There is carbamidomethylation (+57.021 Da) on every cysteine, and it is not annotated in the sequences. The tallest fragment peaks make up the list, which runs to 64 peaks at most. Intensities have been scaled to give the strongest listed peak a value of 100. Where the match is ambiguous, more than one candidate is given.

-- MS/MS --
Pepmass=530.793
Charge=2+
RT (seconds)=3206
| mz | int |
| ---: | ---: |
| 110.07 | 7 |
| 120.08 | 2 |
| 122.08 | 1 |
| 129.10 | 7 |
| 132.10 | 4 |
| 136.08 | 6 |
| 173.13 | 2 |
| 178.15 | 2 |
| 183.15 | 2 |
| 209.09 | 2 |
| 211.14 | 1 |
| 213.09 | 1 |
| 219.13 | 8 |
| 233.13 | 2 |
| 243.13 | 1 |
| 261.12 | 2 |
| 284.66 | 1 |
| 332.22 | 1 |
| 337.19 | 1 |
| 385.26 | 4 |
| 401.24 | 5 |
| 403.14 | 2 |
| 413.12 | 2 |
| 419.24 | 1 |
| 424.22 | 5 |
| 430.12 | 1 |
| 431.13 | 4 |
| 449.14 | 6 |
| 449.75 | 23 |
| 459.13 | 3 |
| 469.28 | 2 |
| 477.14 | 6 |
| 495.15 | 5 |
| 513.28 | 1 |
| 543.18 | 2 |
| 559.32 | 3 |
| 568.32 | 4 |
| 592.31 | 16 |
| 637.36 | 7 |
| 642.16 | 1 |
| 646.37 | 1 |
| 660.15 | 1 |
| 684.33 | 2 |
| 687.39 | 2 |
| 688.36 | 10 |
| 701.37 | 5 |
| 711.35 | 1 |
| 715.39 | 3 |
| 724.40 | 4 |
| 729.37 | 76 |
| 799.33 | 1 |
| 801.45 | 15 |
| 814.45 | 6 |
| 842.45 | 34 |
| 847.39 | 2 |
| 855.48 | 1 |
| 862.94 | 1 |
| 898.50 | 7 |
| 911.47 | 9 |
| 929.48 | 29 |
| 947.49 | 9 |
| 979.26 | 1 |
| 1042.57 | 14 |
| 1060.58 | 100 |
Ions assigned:
mz,ion
132.10,y(1)+ +L
219.13,y(2)+ +S
332.22,y(3)+ +L
469.28,y(4)+ +H
637.36,y(6)+ +PA
724.40,y(7)+ +S
209.09,b(2)+ +(pyro)-QP
337.19,b(3)+ +K
424.22,b(4)+ +S
592.31,b(6)+ +PA
729.37,b(7)+ +H
842.45,b(8)+ +L
929.48,b(9)+ +S
711.35,b(7)-H2O+
911.47,b(9)-H2O+
701.37,a(7)+
814.45,a(8)+
1060.58,precursor+
419.24,int. PAHL
110.07,imm H
ID: (pyro)-QPKSPAHLSL, 99%
Modifications: cyclisation to pyroglutamate on the N-terminus | Formula: C48H77N13O14 | Share of listed intensity explained: 65% | Protein match: Signal recognition particle subunit SRP72 (SRP72, O76094) | Observed mass: 1059.571 Da | Stretches of unproven order: Q1-P2, P5-A6

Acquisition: The sample was sourced from Homo sapiens. The spectra come from peptides that were not subjected to protease digestion. The mass spectrometer was Orbitrap Fusion Lumos.